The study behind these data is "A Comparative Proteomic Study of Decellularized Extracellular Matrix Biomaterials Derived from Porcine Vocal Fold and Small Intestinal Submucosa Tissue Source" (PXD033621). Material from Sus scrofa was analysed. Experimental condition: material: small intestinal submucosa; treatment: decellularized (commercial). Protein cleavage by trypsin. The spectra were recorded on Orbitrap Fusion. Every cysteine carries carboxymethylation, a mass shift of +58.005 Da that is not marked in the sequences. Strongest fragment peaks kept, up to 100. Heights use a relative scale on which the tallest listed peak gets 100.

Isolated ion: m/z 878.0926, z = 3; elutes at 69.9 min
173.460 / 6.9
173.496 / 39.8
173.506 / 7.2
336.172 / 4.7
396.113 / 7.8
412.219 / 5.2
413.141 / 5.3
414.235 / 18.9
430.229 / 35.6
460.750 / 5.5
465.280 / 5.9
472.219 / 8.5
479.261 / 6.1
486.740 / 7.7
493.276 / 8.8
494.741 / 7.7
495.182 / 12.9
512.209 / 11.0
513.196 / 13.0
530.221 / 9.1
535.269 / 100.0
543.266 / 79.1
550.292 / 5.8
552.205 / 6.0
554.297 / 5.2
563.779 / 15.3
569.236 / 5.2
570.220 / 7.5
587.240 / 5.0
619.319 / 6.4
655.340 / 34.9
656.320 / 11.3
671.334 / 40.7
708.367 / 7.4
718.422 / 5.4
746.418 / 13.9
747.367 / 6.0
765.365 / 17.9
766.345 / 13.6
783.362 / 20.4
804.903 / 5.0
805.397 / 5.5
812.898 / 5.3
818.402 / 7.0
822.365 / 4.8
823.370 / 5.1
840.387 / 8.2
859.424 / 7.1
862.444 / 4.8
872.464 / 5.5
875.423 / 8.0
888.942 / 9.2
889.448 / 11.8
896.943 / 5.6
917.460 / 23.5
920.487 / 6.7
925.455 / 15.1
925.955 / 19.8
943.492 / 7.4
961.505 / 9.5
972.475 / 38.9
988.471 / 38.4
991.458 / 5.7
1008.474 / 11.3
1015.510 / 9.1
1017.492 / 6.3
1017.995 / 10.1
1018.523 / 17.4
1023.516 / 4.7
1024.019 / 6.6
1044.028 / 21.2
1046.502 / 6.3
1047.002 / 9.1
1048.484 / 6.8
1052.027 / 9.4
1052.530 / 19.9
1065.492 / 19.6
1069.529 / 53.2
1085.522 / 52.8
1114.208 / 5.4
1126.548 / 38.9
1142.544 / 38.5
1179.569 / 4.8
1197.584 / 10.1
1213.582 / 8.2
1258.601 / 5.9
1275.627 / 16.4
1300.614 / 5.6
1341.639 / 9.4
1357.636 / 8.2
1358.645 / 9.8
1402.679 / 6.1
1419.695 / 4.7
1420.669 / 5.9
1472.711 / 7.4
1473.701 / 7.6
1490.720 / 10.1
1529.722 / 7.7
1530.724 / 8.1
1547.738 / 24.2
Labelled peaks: y7(2+) 336.172, y4-18 412.219, b5-18 413.141, y4 430.229, internal PVGPAG 479.261, internal PAGPIG 493.276, y10(2+) 494.741, b6-18 512.209, b6-17 513.196, b6 530.221, y11(2+) 543.266, b7-18 569.236, b7-17 570.220, b7 587.240, y7 671.334, b9 783.362, y18(2+) 812.898, y8 818.402, b10-18 822.365, b10-18 M+1 823.370, b10 840.387, y9 875.423, y20(2+) 896.943, y21(2+) 925.455, y21(2+) M+1 925.955, y10 988.471, b12 1008.474, y23(2+) 1023.516, y23(2+) M+1 1024.019, y24(2+) 1052.027, y24(2+) M+1 1052.530, b13 1065.492, y11 1085.522, y12 1142.544, y13 1213.582, b15-17 1258.601, b15 1275.627, y14 1300.614, y15 1357.636, y15 M+1 1358.645, b17 1419.695, b18-18 1472.711, b18-17 1473.701, b18 1490.720, b19-18 1529.722, b19-17 1530.724, b19 1547.738
Ranked matches:
1. GNDGSVGPVGPAGPIGSAGPP(ox)GFP(ox)GAP(ox)GP(ox)K	moderate, 70%
Observed mass: 2631.256 Da